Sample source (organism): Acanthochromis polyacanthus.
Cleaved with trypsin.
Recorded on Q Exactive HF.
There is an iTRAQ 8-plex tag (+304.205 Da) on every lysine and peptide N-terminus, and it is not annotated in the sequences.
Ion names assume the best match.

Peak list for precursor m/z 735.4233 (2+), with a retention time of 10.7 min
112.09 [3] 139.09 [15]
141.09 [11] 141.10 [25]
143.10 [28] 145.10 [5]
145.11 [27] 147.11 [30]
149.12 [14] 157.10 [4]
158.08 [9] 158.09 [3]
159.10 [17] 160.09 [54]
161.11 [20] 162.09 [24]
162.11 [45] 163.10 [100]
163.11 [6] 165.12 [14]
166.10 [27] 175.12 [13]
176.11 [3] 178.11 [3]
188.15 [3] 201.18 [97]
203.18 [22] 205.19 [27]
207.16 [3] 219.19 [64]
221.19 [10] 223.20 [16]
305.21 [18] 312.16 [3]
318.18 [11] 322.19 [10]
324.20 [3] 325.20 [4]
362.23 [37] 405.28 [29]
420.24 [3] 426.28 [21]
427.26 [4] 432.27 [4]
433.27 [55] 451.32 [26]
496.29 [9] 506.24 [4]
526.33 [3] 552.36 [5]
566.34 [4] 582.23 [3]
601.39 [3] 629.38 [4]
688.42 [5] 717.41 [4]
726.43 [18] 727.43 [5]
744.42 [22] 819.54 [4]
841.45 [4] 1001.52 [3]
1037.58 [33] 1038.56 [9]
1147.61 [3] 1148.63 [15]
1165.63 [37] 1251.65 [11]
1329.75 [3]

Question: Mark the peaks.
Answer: 433.27 b2+; 362.23 b1+; 1037.58 y7+; 405.28 a2+; 451.32 y1+; 744.42 b5+; 305.21 tag ion; 726.43 y4+; 552.36 y2+; 841.45 y5+; 1001.52 b8-H2O+

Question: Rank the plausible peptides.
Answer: {"GAPVDSSTK": "99%"}

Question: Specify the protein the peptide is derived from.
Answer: Uncharacterized protein (A0A3Q1EYH8), residues 84 to 92.

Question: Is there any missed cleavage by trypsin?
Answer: None were missed.

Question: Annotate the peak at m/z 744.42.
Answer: The m/z 744.42 peak is b5+, meaning the first 5 residues (GAPVD), charge 1+.